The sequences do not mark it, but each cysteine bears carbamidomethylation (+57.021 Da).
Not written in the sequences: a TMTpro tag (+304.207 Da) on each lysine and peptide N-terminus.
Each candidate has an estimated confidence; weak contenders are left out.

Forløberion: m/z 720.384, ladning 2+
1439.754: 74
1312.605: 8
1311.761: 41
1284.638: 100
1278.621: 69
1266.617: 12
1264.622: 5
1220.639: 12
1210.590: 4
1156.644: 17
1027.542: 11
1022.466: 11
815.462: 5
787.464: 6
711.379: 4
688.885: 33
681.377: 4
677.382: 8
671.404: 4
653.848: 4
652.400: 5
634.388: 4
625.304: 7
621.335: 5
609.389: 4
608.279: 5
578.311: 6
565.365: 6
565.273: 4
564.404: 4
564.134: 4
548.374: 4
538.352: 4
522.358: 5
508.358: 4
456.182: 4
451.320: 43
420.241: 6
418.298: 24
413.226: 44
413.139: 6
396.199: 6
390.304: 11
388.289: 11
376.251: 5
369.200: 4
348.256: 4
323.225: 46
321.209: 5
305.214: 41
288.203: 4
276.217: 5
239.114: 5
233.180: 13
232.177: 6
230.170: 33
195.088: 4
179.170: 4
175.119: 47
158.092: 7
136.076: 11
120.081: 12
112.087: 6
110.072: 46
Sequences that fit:
  LFSYPDTHR (prob. 99%)
Mods: only the fixed ones | Chemical formula: C60[13C]7H99N15[15N]2O18 | Calculated mass: 1438.7530 Da | Bonds covered: 6 of 8 | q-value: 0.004 | Organism: Python bivittatus | Measured neutral mass: 1438.753 Da | Order not fixed by the main ion series: P5-D6, T7-H8
Interpreted peaks: 175.12 -> y1 +R; 413.23 -> y3 +TH; 625.30 -> y5 +PD; 1022.47 -> y8 +FSY; 418.30 -> b1 +L; 565.37 -> b2 +F; 652.40 -> b3 +S; 815.46 -> b4 +Y; 1027.54 -> b6 +PD; 158.09 -> y1-NH3; 396.20 -> y3-NH3; 608.28 -> y5-NH3; 634.39 -> b3-H2O; 390.30 -> a1; 787.46 -> a4; 711.38 -> prec-H2O++; 1439.75 -> prec; 110.07 -> imm H; 112.09 -> imm R-NH3; 120.08 -> imm F; 136.08 -> imm Y; 305.21 -> whole tag

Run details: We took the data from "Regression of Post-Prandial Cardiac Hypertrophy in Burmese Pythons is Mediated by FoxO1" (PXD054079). Species of origin: Python bivittatus. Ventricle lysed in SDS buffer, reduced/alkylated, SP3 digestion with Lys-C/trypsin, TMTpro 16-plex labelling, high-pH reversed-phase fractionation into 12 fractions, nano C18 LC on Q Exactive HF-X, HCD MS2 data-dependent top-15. The sample: material: heart ventricle tissue; mixed: pooled feeding timepoints (TMT multiplex). The digesting enzyme was trypsin. The instrument in this experiment was Q Exactive HF-X. The peak lists were processed by MaxQuant, which moves fragments of known charge to their 1+ m/z.